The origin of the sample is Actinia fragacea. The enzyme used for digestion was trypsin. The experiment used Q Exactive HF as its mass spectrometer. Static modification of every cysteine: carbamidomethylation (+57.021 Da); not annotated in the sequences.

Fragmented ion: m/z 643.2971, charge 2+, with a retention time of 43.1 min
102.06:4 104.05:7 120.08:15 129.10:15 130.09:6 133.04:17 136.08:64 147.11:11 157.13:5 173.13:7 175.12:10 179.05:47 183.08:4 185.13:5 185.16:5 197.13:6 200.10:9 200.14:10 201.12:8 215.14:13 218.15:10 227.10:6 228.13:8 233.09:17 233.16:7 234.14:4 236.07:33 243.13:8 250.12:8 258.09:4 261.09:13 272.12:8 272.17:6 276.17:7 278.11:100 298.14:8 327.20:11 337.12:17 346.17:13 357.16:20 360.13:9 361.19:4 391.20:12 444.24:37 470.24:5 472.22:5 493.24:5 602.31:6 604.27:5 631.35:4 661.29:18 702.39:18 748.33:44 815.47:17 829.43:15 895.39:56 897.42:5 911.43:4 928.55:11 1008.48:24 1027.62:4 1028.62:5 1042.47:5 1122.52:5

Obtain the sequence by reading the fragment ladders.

With m/z 643.2971 and charge 2+, the precursor has a neutral mass of 1284.580 Da.

Start at 19.018 (water plus a proton) and follow the y series from the C-terminus:
y1 147.11: +128.09 = K
y2 218.15: +71.04 = A
y4 444.24: +226.09 = a mass that would fit E + P
y5 604.27: +160.03 = C(+57.02)
y6 661.29: +57.02 = G
y7 748.33: +87.04 = S
y8 895.39: +147.06 = F
y9 1008.48: +113.09 = L/I
y10 1122.52: +114.04 = N
Gap between the last y ion and the whole peptide (MH+): 163.07 = Y

Here is the b series, read from the N-terminus and starting from a proton (1.007):
b2 278.11: +277.10 = a mass that would fit N + Y
b3 391.20: +113.09 = L/I

Reading, N- to C-terminus: YNLFSGC<gap 226.09>AK (unresolved stretches are given as masses). Any L could be I.

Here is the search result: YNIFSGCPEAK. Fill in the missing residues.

- PE: calculated 226.095, observed 226.09
The whole peptide comes to 1284.581 Da, against 1284.580 measured.

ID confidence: near certain
Assigned peaks: 102.06 E immonium; 120.08 F immonium; 129.10 y1-H2O; 130.09 y1-NH3; 133.04 C(cam) immonium; 136.08 Y immonium; 147.11 y1; 200.14 y2-H2O; 201.12 y2-NH3; 218.15 y2; 227.10 int PE; 228.13 int NI; 250.12 a2; 258.09 int CP; 261.09 b2-NH3; 278.11 b2; 298.14 int PEA; 391.20 b3; 444.24 y4; 604.27 y5; 661.29 y6; 748.33 y7; 895.39 y8; 1008.48 y9; 1122.52 y10